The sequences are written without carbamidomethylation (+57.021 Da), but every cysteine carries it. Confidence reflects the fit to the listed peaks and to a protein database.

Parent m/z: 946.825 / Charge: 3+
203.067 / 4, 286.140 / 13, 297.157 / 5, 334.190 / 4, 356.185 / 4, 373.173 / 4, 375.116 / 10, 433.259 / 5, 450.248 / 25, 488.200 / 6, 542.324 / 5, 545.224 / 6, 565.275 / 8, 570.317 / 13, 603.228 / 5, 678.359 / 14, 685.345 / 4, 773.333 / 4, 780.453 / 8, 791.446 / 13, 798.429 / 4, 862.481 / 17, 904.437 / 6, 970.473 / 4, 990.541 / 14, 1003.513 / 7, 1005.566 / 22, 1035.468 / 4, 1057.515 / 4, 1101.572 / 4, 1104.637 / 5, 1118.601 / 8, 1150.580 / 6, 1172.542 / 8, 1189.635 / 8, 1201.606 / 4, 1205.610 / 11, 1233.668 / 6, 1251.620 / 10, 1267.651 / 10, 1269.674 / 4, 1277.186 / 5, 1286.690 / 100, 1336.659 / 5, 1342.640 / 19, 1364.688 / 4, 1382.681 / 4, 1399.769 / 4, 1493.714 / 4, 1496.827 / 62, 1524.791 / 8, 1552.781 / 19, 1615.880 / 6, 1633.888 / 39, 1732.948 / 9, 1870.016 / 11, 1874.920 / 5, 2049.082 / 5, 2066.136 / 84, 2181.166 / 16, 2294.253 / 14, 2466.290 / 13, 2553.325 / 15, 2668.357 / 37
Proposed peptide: AVDSGDLDPVHVHPLPAQQAILDAFGR (confidence 0.99)
Mods: none; Formula: C126H196N36O39; Bond coverage: 20 of 26; Protein match: Sporulation-control protein spo0M (spo0M, A0ABY3ZEF1); Residues: 128-154; Species: Streptomyces rimosus; Observed mass: 2837.453 Da; Residues whose order the peaks leave open: A1-V2, G5-D6, P9-V10, A24-R27
Fragment ions:
y4	450.248
y5 +D	565.275
y6 +L	678.359
y7 +I	791.446
y8 +A	862.481
y9 +Q	990.541
y10 +Q	1118.601
y11 +A	1189.635
y12 +P	1286.690
y13 +L	1399.769
y14 +P	1496.827
y15 +H	1633.888
y16 +V	1732.948
y17 +H	1870.016
y19 +PV	2066.136
y20 +D	2181.166
y21 +L	2294.253
y23 +GD	2466.290
y24 +S	2553.325
y25 +D	2668.357
b3 +AVD	286.140
b4 +S	373.173
b6 +GD	545.224
b8 +LD	773.333
b13	1342.640
b15 +PL	1552.781
y10-NH3	1101.572
y12-NH3	1269.674
y15-H2O	1615.880
a15	1524.791
internal-DS	203.067
internal-PAQ	297.157
internal-PVH	334.190
internal-DSGD	375.116
internal-PVHV	433.259
internal-PVHVH	570.317

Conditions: Sample from Streptomyces rimosus subsp. rimosus. Recorded for this sample: material: cells. Digestion: trypsin. Acquisition was done on Q Exactive HF. Multiply charged fragments may be listed at their singly charged m/z, since the data were charge-deconvoluted.